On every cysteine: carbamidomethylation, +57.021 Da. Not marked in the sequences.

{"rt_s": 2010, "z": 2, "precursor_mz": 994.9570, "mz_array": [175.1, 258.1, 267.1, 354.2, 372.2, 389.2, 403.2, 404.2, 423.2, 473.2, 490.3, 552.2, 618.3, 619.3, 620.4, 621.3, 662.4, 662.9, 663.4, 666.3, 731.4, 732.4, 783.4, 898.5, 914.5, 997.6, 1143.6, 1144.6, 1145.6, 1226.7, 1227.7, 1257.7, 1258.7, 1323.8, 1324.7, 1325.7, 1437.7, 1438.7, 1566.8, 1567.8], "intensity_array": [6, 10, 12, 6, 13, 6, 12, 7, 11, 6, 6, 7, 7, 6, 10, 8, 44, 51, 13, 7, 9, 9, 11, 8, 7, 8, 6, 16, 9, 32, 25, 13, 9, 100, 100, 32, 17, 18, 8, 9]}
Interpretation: YMQENPPNTMYFNLAR
How sure: 99%
Modified residues: none
Monoisotopic mass: 1987.8921 Da
Bonds covered: 9 of 15
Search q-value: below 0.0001
Protein match: Serine--pyruvate transaminase (Nmar_1731, A9A2V0)
Assigned peaks: 175.1 [y1]; 267.1 [a2]; 423.2 [b3]; 473.2 [y4]; 552.2 [b4]; 620.4 [y5]; 662.4 [y11++]; 666.3 [b5]; 783.4 [y6]; 914.5 [y7]; 997.6 [y8-H2O]; 1226.7 [y10]; 1227.7 [y10 iso1]; 1323.8 [y11]; 1324.7 [y11 iso1]; 1437.7 [y12]; 1438.7 [y12 iso1]; 1566.8 [y13]; 1567.8 [y13 iso1]

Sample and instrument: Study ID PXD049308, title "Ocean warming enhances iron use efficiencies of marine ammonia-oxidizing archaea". Sample species: Nitrosopumilus maritimus SCM1. Recorded for this sample: strain: SCM1; material: whole cells; medium: trace metal clean medium with 1 mM ammonia. Digestion was done with trypsin. Instrument used: Orbitrap Fusion. Fragments were measured at unit resolution, so match them within 0.5 m/z.